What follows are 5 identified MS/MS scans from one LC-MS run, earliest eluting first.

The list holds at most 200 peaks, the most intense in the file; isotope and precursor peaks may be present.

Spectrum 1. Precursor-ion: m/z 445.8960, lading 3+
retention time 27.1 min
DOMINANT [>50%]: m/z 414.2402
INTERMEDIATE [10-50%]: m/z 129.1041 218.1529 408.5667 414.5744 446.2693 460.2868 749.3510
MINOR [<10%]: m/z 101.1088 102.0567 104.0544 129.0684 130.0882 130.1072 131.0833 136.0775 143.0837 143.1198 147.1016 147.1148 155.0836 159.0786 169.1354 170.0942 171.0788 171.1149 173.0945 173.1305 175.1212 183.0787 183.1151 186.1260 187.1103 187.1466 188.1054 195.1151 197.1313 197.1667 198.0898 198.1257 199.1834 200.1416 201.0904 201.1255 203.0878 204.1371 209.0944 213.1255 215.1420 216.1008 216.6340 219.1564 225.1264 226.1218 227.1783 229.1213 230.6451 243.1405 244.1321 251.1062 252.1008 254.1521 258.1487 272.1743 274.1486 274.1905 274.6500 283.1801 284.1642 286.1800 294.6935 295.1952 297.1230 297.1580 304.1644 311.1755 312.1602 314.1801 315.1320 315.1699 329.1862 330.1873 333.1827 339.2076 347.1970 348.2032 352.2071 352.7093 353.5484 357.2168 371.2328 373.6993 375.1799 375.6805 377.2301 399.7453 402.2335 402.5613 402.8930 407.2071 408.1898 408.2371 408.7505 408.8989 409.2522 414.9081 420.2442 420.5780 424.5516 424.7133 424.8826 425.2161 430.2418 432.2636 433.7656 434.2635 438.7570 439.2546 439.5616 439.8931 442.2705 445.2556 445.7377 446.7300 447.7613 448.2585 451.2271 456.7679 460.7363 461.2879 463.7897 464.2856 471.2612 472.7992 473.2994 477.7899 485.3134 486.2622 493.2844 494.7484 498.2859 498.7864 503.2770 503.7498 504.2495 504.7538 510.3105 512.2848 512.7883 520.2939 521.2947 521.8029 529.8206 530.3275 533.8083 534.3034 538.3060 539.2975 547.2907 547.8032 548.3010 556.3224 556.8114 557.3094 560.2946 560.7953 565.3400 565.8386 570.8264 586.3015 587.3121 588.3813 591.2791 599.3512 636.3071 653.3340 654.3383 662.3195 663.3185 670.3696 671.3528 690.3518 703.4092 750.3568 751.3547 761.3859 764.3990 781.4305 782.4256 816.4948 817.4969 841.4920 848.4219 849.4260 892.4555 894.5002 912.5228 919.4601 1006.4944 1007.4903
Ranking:
  NTISAVSDDKER selected as M+1 | 99%
Bond coverage: 10 of 11
Source protein: Pseudouridine synthase (RAK27_17460, A0AAW9KBC3)
Measured neutral mass: 1334.666 Da (M+1 peak)
Marked peaks:
imm. K: 101.1088
imm. E: 102.0567
y1: 175.1212
a2: 188.1054
b2-H2O: 198.0898
b2: 216.1008
y3^2: 216.6340
SAV internal: 258.1487
y4^2: 274.1486
y4^2 13C: 274.6500
y2: 304.1644
b3-H2O: 311.1755
b3-NH3: 312.1602
b3: 329.1862
b3 13C: 330.1873
ISAV internal: 371.2328
y6^2: 375.1799
y6^2 13C: 375.6805
y7^2: 424.7133
y7^2 13C: 425.2161
y3: 432.2636
p-H2O^3: 439.5616
p-H2O^3 13C: 439.8931
y8-H2O^2: 451.2271
y9-H2O^2: 494.7484
y9^2: 503.7498
y9^2 13C: 504.2495
y9^2 13C2: 504.7538
y4: 547.2907
y10^2: 560.2946
y10^2 13C: 560.7953
y5: 662.3195
y5 13C: 663.3185
y6: 749.3510
y6 13C: 750.3568
y6 13C2: 751.3547
y7: 848.4219
y7 13C: 849.4260
y8: 919.4601
y9: 1006.4944
y9 13C: 1007.4903

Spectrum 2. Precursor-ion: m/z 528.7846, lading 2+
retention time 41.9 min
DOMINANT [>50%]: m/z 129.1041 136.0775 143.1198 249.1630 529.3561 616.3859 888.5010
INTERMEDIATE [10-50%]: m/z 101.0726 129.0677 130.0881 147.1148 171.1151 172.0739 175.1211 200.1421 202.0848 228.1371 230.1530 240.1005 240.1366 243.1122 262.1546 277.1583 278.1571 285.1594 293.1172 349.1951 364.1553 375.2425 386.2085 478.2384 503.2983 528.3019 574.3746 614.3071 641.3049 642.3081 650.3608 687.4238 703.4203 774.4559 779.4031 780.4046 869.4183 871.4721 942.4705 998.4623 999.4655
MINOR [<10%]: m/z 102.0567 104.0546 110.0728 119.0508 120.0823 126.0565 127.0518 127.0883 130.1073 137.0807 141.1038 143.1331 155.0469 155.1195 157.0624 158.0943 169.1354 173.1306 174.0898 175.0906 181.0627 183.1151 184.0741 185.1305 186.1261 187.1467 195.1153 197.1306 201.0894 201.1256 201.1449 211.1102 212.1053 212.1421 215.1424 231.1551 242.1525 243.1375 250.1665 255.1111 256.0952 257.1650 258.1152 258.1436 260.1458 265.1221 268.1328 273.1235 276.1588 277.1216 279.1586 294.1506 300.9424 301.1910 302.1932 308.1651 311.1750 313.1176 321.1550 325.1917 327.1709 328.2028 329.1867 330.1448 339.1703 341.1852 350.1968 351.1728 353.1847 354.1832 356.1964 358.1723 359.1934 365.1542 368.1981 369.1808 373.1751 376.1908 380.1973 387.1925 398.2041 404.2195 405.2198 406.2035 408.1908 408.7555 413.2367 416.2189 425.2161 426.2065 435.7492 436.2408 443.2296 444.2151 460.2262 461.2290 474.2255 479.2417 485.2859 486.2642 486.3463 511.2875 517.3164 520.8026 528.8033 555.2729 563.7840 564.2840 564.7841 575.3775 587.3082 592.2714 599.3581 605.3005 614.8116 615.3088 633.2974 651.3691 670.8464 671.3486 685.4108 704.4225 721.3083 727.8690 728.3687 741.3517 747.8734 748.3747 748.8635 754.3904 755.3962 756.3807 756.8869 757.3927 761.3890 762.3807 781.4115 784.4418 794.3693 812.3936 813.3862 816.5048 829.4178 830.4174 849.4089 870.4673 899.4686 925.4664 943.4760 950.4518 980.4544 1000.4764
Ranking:
  LYEFVQEK selected as M+1 | 90%
Bond coverage: 6 of 7
Source protein: Primosomal protein DnaI (dnaI, A0AAW9JTC8)
Measured neutral mass: 1055.555 Da (M+1 peak)
Marked peaks:
imm. Q: 101.0726
imm. E: 102.0567
imm. F: 120.0823
y1-H2O: 129.1041
y1-NH3: 130.0881
y1-H2O 13C: 130.1073
imm. Y: 136.0775
imm. Y 13C: 137.0807
y1: 147.1148
a2: 249.1630
a2 13C: 250.1665
y2: 276.1588
b2: 277.1583
EFV internal: 376.1908
y3-H2O: 386.2085
y3-NH3: 387.1925
y3: 404.2195
y3 13C: 405.2198
b3: 406.2035
y4-NH3: 486.2642
y5: 650.3608
y5 13C: 651.3691
y6-H2O: 761.3890
y6: 779.4031
y6 13C: 780.4046
y6 13C2: 781.4115
y7: 942.4705
y7 13C: 943.4760

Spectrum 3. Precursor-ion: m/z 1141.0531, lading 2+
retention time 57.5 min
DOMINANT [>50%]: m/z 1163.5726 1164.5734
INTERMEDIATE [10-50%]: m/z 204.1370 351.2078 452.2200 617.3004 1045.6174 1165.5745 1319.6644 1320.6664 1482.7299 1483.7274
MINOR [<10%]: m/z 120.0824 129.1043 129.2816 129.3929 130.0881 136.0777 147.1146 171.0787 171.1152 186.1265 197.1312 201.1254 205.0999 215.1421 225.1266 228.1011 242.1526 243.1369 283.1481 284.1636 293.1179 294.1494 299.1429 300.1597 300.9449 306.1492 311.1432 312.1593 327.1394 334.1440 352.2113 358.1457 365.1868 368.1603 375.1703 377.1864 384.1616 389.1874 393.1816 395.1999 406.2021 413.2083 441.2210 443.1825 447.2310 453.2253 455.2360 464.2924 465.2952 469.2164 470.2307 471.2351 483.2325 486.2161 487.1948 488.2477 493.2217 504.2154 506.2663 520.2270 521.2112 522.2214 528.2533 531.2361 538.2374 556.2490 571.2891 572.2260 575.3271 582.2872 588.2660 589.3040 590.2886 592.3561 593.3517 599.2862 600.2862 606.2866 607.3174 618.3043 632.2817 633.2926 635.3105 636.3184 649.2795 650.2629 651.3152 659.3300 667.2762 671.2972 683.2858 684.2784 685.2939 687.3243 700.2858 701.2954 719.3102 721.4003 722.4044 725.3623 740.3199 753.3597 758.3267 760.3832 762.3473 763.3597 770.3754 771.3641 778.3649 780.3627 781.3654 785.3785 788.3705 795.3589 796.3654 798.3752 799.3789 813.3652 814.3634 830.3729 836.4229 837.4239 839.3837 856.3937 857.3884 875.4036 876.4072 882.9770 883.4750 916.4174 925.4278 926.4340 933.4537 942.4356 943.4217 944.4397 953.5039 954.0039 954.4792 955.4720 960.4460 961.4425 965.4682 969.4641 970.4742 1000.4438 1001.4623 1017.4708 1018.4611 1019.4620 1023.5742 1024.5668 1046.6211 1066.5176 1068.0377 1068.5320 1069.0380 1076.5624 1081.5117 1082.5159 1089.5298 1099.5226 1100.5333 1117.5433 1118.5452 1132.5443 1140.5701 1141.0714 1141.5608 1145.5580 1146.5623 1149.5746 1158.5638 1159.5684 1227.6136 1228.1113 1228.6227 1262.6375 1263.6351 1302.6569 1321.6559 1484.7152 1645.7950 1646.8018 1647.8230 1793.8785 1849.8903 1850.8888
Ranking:
  ELSTGFYYGVPTEDEQLFGK selected as M+1 | 99%
Bond coverage: 16 of 19
Measured neutral mass: 2280.092 Da (M+1 peak)
Marked peaks:
imm. F: 120.0824
y1-H2O: 129.1043
y1-NH3: 130.0881
imm. Y: 136.0777
y1: 147.1146
y2-H2O: 186.1265
VP internal: 197.1312
LS internal: 201.1254
y2: 204.1370
GF internal: 205.0999
a2: 215.1421
b2-H2O: 225.1266
QL internal: 242.1526
b2: 243.1369
FY-CO internal: 283.1481
YY-CO internal: 299.1429
TGF internal: 306.1492
FY internal: 311.1432
b3-H2O: 312.1593
YY internal: 327.1394
y3: 351.2078
y3 13C: 352.2113
YYG internal: 384.1616
STGF internal: 393.1816
b4-H2O: 413.2083
PTED internal: 443.1825
y4: 464.2924
y4 13C: 465.2952
TGFY internal: 469.2164
b5-H2O: 470.2307
b5-H2O 13C: 471.2351
YYGV internal: 483.2325
PTEDE internal: 572.2260
y5-NH3: 575.3271
y10^2: 582.2872
y5: 592.3561
a6: 607.3174
b6-H2O: 617.3004
b6-H2O 13C: 618.3043
b6: 635.3105
b6 13C: 636.3184
PTEDEQ internal: 700.2858
PTEDEQ internal 13C: 701.2954
y6: 721.4003
y6 13C: 722.4044
b7-H2O: 780.3627
b7-H2O 13C: 781.3654
b7: 798.3752
b7 13C: 799.3789
y7: 836.4229
y7 13C: 837.4239
y8: 965.4682
b9-H2O: 1000.4438
b9: 1018.4611
b9 13C: 1019.4620
y9: 1066.5176
b10-H2O: 1099.5226
b10-H2O 13C: 1100.5333
b10: 1117.5433
b10 13C: 1118.5452
y10-H2O: 1145.5580
y10-H2O 13C: 1146.5623
y10: 1163.5726
y10 13C: 1164.5734
y10 13C2: 1165.5745
y11: 1262.6375
y11 13C: 1263.6351
y12: 1319.6644
y12 13C: 1320.6664
y13: 1482.7299
y13 13C: 1483.7274
y14: 1645.7950
y14 13C: 1646.8018
y16: 1849.8903
y16 13C: 1850.8888

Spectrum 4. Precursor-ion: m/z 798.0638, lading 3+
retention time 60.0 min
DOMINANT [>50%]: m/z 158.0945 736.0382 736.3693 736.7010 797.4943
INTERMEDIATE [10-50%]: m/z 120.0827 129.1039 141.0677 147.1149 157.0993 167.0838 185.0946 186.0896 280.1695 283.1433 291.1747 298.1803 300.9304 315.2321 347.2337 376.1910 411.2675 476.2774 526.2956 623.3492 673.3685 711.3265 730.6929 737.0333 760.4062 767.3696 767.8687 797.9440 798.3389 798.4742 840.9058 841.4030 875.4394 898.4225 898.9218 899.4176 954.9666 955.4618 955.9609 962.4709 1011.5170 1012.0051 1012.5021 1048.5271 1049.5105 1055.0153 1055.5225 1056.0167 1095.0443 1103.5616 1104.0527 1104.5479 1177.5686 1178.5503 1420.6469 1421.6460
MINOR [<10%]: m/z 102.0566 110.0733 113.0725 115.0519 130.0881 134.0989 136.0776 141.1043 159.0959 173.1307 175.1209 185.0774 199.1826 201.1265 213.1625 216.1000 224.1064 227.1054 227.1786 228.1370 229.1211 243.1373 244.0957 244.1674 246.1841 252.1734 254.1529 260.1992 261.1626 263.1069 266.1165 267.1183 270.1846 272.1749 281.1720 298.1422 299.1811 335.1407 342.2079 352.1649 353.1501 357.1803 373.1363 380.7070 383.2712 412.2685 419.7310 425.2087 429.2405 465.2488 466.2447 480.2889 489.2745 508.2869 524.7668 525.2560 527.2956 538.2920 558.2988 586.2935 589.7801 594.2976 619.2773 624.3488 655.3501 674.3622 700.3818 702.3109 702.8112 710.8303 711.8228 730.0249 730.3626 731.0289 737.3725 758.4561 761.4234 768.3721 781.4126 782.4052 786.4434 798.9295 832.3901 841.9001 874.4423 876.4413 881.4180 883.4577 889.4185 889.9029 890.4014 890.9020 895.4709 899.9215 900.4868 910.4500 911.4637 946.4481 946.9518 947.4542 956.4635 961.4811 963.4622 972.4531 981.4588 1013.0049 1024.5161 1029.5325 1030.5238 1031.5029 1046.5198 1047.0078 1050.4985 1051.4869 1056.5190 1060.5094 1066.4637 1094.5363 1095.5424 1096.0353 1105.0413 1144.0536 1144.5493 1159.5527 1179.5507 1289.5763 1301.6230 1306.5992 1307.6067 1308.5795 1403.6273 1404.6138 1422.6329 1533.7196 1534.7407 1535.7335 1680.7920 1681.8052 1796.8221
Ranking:
  NAPSILDFLNEESSNHFETVK selected as M+1 | 90%
  NAPSILDFLNEESSN[Deamidated]HFETVK | 5%
Bond coverage: 19 of 20
Source protein: Histidine--tRNA ligase (hisS, A0AAW9JWI3)
Measured neutral mass: 2391.170 Da (M+1 peak)
Marked peaks for the first candidate:
imm. E: 102.0566
imm. H: 110.0733
imm. F: 120.0827
y1-H2O: 129.1039
y1-NH3: 130.0881
y1: 147.1149
a2: 158.0945
a2 13C: 159.0959
b2: 186.0896
y2: 246.1841
b3-NH3: 266.1165
PSI-H2O internal: 280.1695
PSI-H2O internal 13C: 281.1720
b3: 283.1433
PSI internal: 298.1803
PSI internal 13C: 299.1811
ILD internal: 342.2079
y3: 347.2337
b4-H2O: 352.1649
b4-NH3: 353.1501
LNE internal: 357.1803
LDF internal: 376.1910
y6^2: 380.7070
PSIL internal: 411.2675
PSIL internal 13C: 412.2685
SILD internal: 429.2405
b5-H2O: 465.2488
y4: 476.2774
ILDF internal: 489.2745
y9^2: 524.7668
PSILD internal: 526.2956
PSILD internal 13C: 527.2956
y5: 623.3492
y5 13C: 624.3488
y12-NH3^2: 702.3109
y12-NH3^2 13C: 702.8112
y12^2: 710.8303
y12^2 13C: 711.3265
y12^2 13C2: 711.8228
y19^3: 736.0382
y19^3 13C: 736.3693
y19^3 13C2: 736.7010
y19^3 13C3: 737.0333
y6: 760.4062
y13^2: 767.3696
y13^2 13C: 767.8687
y13^2 13C2: 768.3721
y14-NH3^2: 832.3901
y14^2: 840.9058
y14^2 13C: 841.4030
y14^2 13C2: 841.9001
y7: 874.4423
y7 13C: 875.4394
y7 13C2: 876.4413
y15-H2O^2: 889.4185
y15-NH3^2: 889.9029
y15-NH3^2 13C: 890.4014
y15-NH3^2 13C2: 890.9020
y15^2: 898.4225
y15^2 13C: 898.9218
y15^2 13C2: 899.4176
y15^2 13C3: 899.9215
y16-NH3^2: 946.4481
y16-NH3^2 13C: 946.9518
y16-NH3^2 13C2: 947.4542
y16^2: 954.9666
y16^2 13C: 955.4618
y16^2 13C2: 955.9609
y16^2 13C3: 956.4635
y8: 961.4811
y17^2: 1011.5170
y9-NH3: 1031.5029
y18-NH3^2: 1046.5198
y9: 1048.5271
y18^2: 1055.0153
y18^2 13C: 1055.5225
y18^2 13C2: 1056.0167
y18^2 13C3: 1056.5190
y19-H2O^2: 1094.5363
y19-NH3^2: 1095.0443
y19-NH3^2 13C: 1095.5424
y19-NH3^2 13C2: 1096.0353
y19^2: 1103.5616
y10-H2O: 1159.5527
y10: 1177.5686
y11-NH3: 1289.5763
y11: 1306.5992
y11 13C: 1307.6067
y12-NH3: 1403.6273
y12: 1420.6469
y12 13C: 1421.6460
y13: 1533.7196
y14: 1680.7920
y14 13C: 1681.8052

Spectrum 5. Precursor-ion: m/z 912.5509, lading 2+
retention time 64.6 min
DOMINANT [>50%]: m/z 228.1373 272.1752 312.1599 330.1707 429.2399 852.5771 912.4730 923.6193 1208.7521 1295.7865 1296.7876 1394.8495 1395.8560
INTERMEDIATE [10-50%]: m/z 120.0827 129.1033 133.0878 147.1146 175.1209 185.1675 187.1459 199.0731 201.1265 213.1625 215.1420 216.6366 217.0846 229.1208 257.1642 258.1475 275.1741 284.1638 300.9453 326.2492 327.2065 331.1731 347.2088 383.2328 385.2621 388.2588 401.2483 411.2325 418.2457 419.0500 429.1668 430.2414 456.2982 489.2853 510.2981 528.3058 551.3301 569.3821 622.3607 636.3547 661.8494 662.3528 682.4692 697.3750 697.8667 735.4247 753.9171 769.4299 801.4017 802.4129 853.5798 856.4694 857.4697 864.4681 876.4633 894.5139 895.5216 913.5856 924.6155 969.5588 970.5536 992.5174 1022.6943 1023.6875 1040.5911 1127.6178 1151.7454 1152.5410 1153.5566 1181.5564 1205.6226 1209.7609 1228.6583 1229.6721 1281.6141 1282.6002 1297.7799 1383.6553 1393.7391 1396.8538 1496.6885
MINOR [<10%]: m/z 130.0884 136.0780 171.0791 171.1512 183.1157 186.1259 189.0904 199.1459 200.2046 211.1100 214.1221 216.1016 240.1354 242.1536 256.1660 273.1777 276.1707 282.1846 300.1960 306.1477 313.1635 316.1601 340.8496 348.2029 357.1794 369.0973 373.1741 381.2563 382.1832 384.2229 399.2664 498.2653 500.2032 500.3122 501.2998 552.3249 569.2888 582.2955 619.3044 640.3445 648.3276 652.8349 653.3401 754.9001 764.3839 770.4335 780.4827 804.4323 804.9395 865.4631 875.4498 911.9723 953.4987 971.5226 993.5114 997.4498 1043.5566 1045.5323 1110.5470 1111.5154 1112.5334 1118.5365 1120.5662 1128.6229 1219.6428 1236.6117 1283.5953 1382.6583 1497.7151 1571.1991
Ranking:
  ESLVVSGEVAGLIIAIPR selected as M+1 | 99%
Bond coverage: 14 of 17
Source protein: Multifunctional fusion protein (rph, A0AAW9JSX9)
Measured neutral mass: 1823.087 Da (M+1 peak)
Marked peaks:
y1: 175.1209
a2: 189.0904
b2-H2O: 199.0731
b2: 217.0846
VAG internal: 228.1373
AGL internal: 242.1536
y2: 272.1752
y2 13C: 273.1777
AIP internal: 282.1846
SLV internal: 300.1960
b3-H2O: 312.1599
b3-H2O 13C: 313.1635
b3: 330.1707
b3 13C: 331.1731
GEVA internal: 357.1794
VSGE internal: 373.1741
y3: 385.2621
SLVV internal: 399.2664
b4-H2O: 411.2325
b4: 429.2399
b4 13C: 430.2414
y4: 456.2982
a5: 500.3122
b5-H2O: 510.2981
b5: 528.3058
y5: 569.3821
y6: 682.4692
b8: 801.4017
y8: 852.5771
y8 13C: 853.5798
y9: 923.6193
y9 13C: 924.6155
b10-H2O: 953.4987
b10: 971.5226
y10: 1022.6943
y12: 1208.7521
y12 13C: 1209.7609
y13: 1295.7865
y13 13C: 1296.7876
y13 13C2: 1297.7799
y14: 1394.8495
y14 13C: 1395.8560
y14 13C2: 1396.8538

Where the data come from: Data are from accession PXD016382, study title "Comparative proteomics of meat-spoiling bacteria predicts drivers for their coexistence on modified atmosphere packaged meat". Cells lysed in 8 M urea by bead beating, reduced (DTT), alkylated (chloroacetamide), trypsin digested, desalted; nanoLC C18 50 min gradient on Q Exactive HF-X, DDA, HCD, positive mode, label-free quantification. The protease here was trypsin. The spectra come from Q Exactive HF-X, and fragmentation was by HCD.